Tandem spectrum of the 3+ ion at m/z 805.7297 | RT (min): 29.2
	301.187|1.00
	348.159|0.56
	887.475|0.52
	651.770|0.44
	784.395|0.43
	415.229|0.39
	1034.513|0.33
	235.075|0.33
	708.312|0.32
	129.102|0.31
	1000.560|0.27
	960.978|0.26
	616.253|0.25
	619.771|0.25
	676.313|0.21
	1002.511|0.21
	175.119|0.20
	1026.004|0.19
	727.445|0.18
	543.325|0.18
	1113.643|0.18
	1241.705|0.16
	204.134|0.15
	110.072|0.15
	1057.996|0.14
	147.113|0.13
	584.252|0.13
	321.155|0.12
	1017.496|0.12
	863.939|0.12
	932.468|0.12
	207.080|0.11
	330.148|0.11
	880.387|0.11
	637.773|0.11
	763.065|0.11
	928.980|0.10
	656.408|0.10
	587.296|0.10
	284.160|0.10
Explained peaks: 147.113 (y1 +K), 204.134 (y2 +G), 301.187 (y3 +P), 415.229 (y4 +N), 543.325 (y5 +K), 656.408 (y6 +L), 727.445 (y7 +A), 887.475 (y8 +C(+57.02)), 1000.560 (y9 +I), 1113.643 (y10 +L), 1241.705 (y12 +GA), 863.939 (y17^2), 932.468 (y18^2 +H), 960.978 (y19^2 +G), 1034.513 (y20^2 +F), 235.075 (b2 +M(+15.99)S), 348.159 (b3 +I), 616.253 (b12^2), 651.770 (b13^2 +A), 708.312 (b14^2 +L), 880.387 (b17^2 +IC(+57.02)A), 1057.996 (b20^2 +LKN), 129.102 (y1-H2O), 284.160 (y3-NH3), 928.980 (y19-CH4SO^2), 1002.511 (y20-CH4SO^2), 1026.004 (y20-NH3^2), 330.148 (b3-H2O), 207.080 (a2), 784.395 (p-CH4SO^3), 110.072 (immonium H)
Assignment: M(+15.99)SIFGHSM(+15.99)GGHGALIC(+57.02)ALKNPGK (firm, 99%)
Elemental formula: C103H167N31O30S3 | Theoretical neutral mass: 2414.1657 Da | Error: +0.6 ppm | Matched intensity: 86% | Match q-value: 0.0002 | Protein's organism: Homo sapiens | Precursor neutral mass: 2414.167 Da

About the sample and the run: The sample is from Homo sapiens. The protease here was trypsin. Spectra from Q Exactive, fragmentation method HCD.